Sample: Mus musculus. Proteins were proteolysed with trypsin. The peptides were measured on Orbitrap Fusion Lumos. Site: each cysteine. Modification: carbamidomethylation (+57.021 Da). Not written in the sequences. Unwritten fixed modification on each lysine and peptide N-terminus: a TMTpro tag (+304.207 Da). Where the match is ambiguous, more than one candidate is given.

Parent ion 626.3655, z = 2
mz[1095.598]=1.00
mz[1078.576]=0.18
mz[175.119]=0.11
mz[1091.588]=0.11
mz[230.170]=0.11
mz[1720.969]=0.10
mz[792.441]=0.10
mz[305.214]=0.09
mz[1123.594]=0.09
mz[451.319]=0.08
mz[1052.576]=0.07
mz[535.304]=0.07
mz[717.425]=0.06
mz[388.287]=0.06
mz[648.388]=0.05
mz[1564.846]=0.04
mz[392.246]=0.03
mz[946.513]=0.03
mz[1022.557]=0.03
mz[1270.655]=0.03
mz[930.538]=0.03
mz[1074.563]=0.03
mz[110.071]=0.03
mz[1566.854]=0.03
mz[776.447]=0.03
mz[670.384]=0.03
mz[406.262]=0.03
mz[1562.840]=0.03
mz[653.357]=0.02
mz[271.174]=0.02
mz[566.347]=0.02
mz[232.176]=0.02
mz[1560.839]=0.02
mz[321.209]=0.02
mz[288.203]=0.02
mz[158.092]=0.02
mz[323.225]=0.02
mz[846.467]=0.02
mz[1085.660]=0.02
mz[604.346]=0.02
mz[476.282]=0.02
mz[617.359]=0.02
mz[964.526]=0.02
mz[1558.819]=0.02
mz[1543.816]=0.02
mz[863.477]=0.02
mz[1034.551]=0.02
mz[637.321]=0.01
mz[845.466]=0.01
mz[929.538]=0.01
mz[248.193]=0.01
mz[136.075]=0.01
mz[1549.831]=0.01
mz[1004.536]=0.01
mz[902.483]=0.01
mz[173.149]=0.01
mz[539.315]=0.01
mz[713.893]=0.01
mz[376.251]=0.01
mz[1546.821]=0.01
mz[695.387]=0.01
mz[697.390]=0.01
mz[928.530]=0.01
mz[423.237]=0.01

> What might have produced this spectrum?
TELQSTLR
Confidence: 99%
Runners-up: none

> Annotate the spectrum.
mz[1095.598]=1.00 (none)
mz[1078.576]=0.18 (none)
mz[175.119]=0.11 (y1)
mz[1091.588]=0.11 (none)
mz[230.170]=0.11 (none)
mz[1720.969]=0.10 (none)
mz[792.441]=0.10 (none)
mz[305.214]=0.09 (tag ion)
mz[1123.594]=0.09 (none)
mz[451.319]=0.08 (none)
mz[1052.576]=0.07 (none)
mz[535.304]=0.07 (b2)
mz[717.425]=0.06 (y6)
mz[388.287]=0.06 (none)
mz[648.388]=0.05 (b3)
mz[1564.846]=0.04 (none)
mz[392.246]=0.03 (none)
mz[946.513]=0.03 (b6-H2O)
mz[1022.557]=0.03 (none)
mz[1270.655]=0.03 (none)
mz[930.538]=0.03 (none)
mz[1074.563]=0.03 (none)
mz[110.071]=0.03 (none)
mz[1566.854]=0.03 (none)
mz[776.447]=0.03 (b4)
mz[670.384]=0.03 (none)
mz[406.262]=0.03 (b1)
mz[1562.840]=0.03 (none)
mz[653.357]=0.02 (none)
mz[271.174]=0.02 (y2-NH3)
mz[566.347]=0.02 (none)
mz[232.176]=0.02 (none)
mz[1560.839]=0.02 (none)
mz[321.209]=0.02 (none)
mz[288.203]=0.02 (y2)
mz[158.092]=0.02 (y1-NH3)
mz[323.225]=0.02 (none)
mz[846.467]=0.02 (y7)
mz[1085.660]=0.02 (none)
mz[604.346]=0.02 (y5)
mz[476.282]=0.02 (y4)
mz[617.359]=0.02 (p-H2O++)
mz[964.526]=0.02 (b6)
mz[1558.819]=0.02 (none)
mz[1543.816]=0.02 (none)
mz[863.477]=0.02 (b5)
mz[1034.551]=0.02 (none)
mz[637.321]=0.01 (none)
mz[845.466]=0.01 (b5-H2O)
mz[929.538]=0.01 (none)
mz[248.193]=0.01 (none)
mz[136.075]=0.01 (none)
mz[1549.831]=0.01 (none)
mz[1004.536]=0.01 (none)
mz[902.483]=0.01 (none)
mz[173.149]=0.01 (none)
mz[539.315]=0.01 (none)
mz[713.893]=0.01 (none)
mz[376.251]=0.01 (none)
mz[1546.821]=0.01 (none)
mz[695.387]=0.01 (none)
mz[697.390]=0.01 (none)
mz[928.530]=0.01 (none)
mz[423.237]=0.01 (none)